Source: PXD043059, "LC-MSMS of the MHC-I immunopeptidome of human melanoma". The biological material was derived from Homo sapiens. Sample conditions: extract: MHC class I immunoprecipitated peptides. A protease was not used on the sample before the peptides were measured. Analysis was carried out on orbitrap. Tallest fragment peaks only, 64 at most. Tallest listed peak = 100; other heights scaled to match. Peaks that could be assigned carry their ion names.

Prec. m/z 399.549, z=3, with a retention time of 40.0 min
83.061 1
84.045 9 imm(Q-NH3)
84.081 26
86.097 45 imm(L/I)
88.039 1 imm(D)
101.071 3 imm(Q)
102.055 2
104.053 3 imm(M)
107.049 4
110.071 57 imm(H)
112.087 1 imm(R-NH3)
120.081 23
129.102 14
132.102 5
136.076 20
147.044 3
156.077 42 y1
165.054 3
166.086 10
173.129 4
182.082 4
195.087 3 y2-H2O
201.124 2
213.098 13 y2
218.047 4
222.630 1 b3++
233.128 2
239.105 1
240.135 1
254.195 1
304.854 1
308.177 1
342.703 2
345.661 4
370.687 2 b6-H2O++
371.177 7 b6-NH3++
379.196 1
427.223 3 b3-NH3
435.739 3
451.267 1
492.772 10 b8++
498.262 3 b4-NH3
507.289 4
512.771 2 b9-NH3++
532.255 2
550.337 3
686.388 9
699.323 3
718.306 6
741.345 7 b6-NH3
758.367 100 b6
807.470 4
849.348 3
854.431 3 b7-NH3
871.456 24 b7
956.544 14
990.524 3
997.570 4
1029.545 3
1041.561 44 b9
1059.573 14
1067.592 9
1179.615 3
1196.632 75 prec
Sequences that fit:
  RMRAQDIIGH	0.99
Modified residues: none; Elemental formula: C49H85N19O14S; Calculated mass: 1195.6244 Da; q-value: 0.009; Residues whose order the peaks leave open: R1-R3, A4-D6